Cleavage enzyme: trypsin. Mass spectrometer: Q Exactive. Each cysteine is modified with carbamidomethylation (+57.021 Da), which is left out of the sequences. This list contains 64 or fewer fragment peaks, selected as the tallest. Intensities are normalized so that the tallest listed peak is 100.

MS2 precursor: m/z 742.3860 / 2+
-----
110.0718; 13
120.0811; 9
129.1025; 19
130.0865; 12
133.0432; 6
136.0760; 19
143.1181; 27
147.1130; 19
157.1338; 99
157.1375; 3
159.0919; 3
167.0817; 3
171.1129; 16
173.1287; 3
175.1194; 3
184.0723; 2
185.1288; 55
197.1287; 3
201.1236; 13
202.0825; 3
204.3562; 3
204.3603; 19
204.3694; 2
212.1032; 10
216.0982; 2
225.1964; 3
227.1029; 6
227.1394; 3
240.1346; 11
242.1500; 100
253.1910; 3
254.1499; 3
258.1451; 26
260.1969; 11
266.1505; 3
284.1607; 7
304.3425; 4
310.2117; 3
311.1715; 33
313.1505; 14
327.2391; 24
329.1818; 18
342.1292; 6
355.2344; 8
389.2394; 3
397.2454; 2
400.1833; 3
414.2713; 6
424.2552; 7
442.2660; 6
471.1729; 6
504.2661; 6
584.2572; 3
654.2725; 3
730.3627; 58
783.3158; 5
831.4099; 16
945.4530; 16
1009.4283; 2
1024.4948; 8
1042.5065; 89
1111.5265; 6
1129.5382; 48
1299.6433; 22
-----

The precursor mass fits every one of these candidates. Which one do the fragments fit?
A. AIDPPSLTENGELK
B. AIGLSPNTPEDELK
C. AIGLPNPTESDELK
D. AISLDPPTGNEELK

Answer: B

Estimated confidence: 99%
Matched peaks: 129.10: y1-18; 130.09: y1-17; 143.12: int IG-28; 147.11: y1; 157.13: a2; 171.11: int IG; 173.13: int LS-28; 185.13: b2; 201.12: int LS; 212.10: int PN; 216.10: int NT; 227.10: int PE; 240.13: int GLS-18; 242.15: b3; 258.15: int GLS; 260.20: y2; 313.15: int PNT; 327.24: a4; 342.13: int PED; 355.23: b4; 389.24: y3; 400.18: int SPNT; 414.27: a5; 424.26: b5-18; 442.27: b5; 471.17: int PEDE; 504.27: y4; 584.26: int PEDEL; 654.27: int PNTPED; 730.36: y6; 831.41: y7; 945.45: y8; 1024.49: y9-18; 1042.51: y9; 1111.53: y10-18; 1129.54: y10; 1299.64: y12